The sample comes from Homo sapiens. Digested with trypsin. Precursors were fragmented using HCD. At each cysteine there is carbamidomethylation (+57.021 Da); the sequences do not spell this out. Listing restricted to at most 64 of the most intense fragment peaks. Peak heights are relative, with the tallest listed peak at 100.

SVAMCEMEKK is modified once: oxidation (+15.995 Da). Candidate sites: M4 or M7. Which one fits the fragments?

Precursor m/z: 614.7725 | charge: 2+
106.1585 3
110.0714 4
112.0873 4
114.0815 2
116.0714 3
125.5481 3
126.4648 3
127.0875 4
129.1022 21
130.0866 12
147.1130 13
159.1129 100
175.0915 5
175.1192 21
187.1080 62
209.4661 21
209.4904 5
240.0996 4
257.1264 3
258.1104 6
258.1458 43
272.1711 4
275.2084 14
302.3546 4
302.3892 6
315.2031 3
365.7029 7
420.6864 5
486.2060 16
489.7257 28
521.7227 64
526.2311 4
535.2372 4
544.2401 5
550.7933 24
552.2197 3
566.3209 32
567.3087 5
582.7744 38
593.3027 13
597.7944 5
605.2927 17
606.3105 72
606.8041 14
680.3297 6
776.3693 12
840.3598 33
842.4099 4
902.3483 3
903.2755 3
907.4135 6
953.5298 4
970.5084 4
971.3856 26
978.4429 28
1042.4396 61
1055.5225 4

Result: site M7, SVAMCEM[Oxidation]EKK. Ion evidence (y6^2+ at 420.6864, y5 at 680.3297 and y6 at 840.3598) fits M7, not M4.

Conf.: 0.99
Matched peaks: 129.10 = y1-H2O; 130.09 = y1-NH3; 147.11 = y1; 159.11 = a2; 187.11 = b2; 258.15 = b3; 275.21 = y2; 420.69 = y6^2+; 486.21 = y7^2+; 489.73 = y8-CH4SO^2+; 521.72 = y8^2+; 582.77 = parent-CH4SO^2+; 680.33 = y5; 840.36 = y6; 978.44 = y8-CH4SO; 1042.44 = y8